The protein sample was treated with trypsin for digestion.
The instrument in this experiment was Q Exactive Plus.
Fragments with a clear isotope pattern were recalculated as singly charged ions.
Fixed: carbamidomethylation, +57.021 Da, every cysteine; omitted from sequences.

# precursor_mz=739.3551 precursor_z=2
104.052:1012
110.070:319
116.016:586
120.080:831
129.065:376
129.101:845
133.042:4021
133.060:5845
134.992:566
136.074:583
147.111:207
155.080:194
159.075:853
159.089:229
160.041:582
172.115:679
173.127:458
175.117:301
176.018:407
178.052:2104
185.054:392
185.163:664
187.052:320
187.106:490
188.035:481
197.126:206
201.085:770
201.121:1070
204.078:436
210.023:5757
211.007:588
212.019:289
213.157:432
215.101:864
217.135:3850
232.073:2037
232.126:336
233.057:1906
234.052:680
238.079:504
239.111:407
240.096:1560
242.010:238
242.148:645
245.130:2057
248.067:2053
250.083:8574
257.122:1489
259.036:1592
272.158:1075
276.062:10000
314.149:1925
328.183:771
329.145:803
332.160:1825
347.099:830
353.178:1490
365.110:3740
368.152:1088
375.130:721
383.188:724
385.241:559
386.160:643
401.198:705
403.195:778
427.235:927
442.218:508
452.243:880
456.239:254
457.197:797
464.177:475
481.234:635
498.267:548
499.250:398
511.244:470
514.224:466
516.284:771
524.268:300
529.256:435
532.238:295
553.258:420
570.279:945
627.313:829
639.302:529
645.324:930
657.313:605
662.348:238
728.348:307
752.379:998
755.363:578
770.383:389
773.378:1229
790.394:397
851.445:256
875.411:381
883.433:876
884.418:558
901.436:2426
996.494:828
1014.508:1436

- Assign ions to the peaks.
  250.083 y2 +CA, 365.110 y3 +D, 464.177 y4 +V, 245.130 b2 +ML, 332.160 b3 +S, 516.284 b5 +LA, 645.324 b6 +E, 773.378 b7 +Q, 901.436 b8 +Q, 232.073 y2-H2O, 347.099 y3-H2O, 314.149 b3-H2O, 427.235 b4-H2O, 498.267 b5-H2O, 627.313 b6-H2O, 755.363 b7-H2O, 883.433 b8-H2O, 884.418 b8-NH3, 217.135 a2, 272.158 int SLA, 328.183 int LVD, 329.145 int AEQ, 368.152 int EQQ-H2O, 375.130 int VDC, 385.241 int LSLA, 386.160 int EQQ, 401.198 int SLAE, 456.239 int QLVD, 457.197 int AEQQ, 499.250 int EQQL, 104.052 imm(M), 133.042 imm(C(cam))

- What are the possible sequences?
  MLSLAEQQLVDCA
How sure: 99%

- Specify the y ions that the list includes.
  y2, y3 and y4.

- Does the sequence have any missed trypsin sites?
  Missed sites: 0.